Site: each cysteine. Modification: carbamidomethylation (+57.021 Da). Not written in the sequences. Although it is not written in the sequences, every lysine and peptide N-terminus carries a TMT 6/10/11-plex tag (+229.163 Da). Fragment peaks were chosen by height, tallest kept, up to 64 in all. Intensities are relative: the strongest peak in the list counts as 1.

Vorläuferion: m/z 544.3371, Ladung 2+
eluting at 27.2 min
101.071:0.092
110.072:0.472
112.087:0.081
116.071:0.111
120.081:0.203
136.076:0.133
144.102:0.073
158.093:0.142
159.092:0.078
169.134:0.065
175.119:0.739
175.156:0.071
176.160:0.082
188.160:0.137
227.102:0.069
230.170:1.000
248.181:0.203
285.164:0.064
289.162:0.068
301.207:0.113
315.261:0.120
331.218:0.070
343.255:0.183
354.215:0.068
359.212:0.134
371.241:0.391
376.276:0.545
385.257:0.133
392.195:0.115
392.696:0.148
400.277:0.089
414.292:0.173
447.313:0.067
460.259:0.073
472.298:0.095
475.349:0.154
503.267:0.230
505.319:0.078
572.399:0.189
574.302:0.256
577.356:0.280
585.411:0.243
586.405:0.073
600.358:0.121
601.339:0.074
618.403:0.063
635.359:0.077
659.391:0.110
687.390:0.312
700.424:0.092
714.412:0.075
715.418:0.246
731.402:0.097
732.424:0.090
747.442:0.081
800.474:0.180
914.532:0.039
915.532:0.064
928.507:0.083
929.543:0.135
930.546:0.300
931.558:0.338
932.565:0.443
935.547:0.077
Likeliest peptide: TGDALLIR
Est. probability: 99%
Not ruled out: none in contention
Modifications: only the fixed ones; Theoretical neutral mass: 1086.6600 Da; Precursor mass error: -0.3 ppm; Intensity explained: 31%; From protein: Persulfide dioxygenase ETHE1, mitochondrial (ETHE1, O95571); Species: Homo sapiens; Residues the ladder does not order: none
Fragment matches:
* 175.119 = y1
* 585.411 = y5
* 700.424 = y6
* 331.218 = b1
* 503.267 = b3
* 574.302 = b4
* 687.390 = b5
* 800.474 = b6
* 158.093 = y1-NH3
* 659.391 = a5
* 112.087 = Imm-R-NH3
* 230.170 = intact tag

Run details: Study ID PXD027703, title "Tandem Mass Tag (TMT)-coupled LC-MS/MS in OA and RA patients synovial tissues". The material is from Homo sapiens. Recorded for this sample: run type: fraction series; material: synovial tissue; mixed groups: rheumatoid arthritis pools and osteoarthritis pools; extract: high pH reversed-phase peptide fraction. The enzyme used for digestion was trypsin. Acquisition details: instrument Q Exactive, fragmentation HCD.